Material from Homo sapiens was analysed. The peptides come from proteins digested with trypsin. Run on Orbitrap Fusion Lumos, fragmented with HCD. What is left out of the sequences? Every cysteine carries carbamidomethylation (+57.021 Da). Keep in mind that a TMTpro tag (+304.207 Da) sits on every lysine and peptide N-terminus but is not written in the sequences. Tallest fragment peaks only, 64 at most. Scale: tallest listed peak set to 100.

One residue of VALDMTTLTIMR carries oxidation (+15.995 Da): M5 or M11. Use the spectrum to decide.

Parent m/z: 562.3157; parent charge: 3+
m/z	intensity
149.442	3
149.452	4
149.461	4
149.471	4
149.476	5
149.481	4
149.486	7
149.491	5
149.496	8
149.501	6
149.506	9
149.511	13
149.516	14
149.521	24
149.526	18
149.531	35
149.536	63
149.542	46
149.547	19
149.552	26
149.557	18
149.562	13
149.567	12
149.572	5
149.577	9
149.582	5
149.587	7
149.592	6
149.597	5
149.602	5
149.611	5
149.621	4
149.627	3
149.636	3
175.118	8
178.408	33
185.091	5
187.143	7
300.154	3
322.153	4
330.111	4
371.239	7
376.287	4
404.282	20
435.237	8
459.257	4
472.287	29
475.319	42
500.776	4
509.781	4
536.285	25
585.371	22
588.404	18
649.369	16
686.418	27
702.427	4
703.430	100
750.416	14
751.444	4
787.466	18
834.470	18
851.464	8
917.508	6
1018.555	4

Modification at M11 explains y4 at 536.285, y5 at 649.369 and b5 at 834.470; modification at M5 does not. So it is M11: VALDMTTLTIM[Oxidation]R.

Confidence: near certain
Annotated peaks: 175.118 y1; 300.154 internal-ALD; 322.153 y2; 371.239 y3-64; 376.287 a1; 404.282 b1; 435.237 y3; 472.287 y4-64; 475.319 b2; 536.285 y4; 585.371 y5-64; 588.404 b3; 649.369 y5; 686.418 y6-64; 703.430 b4; 750.416 y6; 787.466 y7-64; 834.470 b5; 851.464 y7; 917.508 b6-18; 1018.555 b7-18